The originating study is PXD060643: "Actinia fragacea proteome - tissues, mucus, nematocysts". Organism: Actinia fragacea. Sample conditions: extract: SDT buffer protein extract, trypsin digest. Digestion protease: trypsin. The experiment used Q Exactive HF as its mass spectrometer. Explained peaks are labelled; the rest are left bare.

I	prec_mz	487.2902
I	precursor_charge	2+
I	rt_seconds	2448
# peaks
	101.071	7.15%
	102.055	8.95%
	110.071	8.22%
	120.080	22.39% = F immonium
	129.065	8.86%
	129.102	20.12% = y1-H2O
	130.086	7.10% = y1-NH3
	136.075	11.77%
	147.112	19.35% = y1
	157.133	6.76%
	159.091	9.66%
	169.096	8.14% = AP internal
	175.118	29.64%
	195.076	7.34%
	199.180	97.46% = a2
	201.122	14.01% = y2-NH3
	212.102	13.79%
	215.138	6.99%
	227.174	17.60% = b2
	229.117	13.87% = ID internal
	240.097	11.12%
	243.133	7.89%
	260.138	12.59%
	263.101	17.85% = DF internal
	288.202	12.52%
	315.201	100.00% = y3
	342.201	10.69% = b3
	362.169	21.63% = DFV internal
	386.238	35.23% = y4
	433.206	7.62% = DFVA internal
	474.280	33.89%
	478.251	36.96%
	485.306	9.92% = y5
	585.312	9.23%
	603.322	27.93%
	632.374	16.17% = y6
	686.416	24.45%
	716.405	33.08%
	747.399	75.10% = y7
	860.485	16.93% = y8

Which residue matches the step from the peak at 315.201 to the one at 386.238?
Difference 71.037, in line with alanine (A) (residue mass 71.037).

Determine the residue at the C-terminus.
K = lysine.

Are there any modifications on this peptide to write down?
No.

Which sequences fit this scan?
IIDFVAPAK
Conf.: near certain, 99%

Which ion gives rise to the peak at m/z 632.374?
At m/z 632.374: y6, corresponding to the last 6 residues (FVAPAK), charge 1+.

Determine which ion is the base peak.
The peak at m/z 315.201 is y3: the last 3 residues (PAK), charge 1+.

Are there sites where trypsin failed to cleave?
No.